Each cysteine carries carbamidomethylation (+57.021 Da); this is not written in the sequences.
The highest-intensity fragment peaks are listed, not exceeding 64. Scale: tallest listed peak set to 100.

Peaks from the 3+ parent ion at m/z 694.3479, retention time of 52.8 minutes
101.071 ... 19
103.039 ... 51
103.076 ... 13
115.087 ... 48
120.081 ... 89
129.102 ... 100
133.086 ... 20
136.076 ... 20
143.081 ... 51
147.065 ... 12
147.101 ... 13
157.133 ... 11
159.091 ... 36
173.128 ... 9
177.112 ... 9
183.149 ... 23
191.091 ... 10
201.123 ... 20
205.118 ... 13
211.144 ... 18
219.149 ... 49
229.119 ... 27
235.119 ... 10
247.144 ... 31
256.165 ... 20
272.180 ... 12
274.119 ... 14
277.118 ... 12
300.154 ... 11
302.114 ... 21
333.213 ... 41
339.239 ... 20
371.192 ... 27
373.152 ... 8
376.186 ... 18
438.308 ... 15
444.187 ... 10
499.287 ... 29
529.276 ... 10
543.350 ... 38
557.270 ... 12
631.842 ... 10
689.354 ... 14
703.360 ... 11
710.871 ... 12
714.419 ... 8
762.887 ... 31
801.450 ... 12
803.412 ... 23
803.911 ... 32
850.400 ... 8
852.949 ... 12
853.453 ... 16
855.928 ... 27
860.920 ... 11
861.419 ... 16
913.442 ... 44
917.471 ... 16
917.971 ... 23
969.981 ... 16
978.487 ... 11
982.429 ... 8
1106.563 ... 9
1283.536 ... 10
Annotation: 205.118 [y2 +VS] | 333.213 [y3 +K] | 543.350 [y5 +PI] | 272.180 [y5^2] | 714.419 [y7 +GN] | 801.450 [y8 +S] | 631.842 [y12^2] | 689.354 [y13^2 +D] | 762.887 [y14^2 +F] | 855.928 [y15^2 +W] | 913.442 [y16^2 +D] | 969.981 [y17^2 +I] | 143.081 [b2 +AA] | 256.165 [b3 +I] | 371.192 [b4 +D] | 557.270 [b5 +W] | 115.087 [a2] | 529.276 [a5] | 300.154 [internal-AID] | 339.239 [internal-PIK] | 438.308 [internal-PIKV] | 120.081 [imm. F] | 159.091 [imm. W]
Top candidate: AAIDWFDGKEFSGNPIKVS
Match confidence: confident, 99%
Next best: none
Molecular formula: C96H141N23O29 | Theoretical neutral mass: 2080.0266 Da | Intensity explained: 43% | Bonds covered: 11 of 18 | Protein: RNA-binding protein FUS (FUS, P35637) | Residues: 349-367 | Protein's organism: Homo sapiens | Measured neutral mass: 2080.022 Da

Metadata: The biological source of the sample is Homo sapiens. The sample: strain: HEK293T; medium: DMEM with 10% fetal calf serum and 2 mM glutamine; method: Q Exactive, HCD, label-free. The fragmentation method was HCD.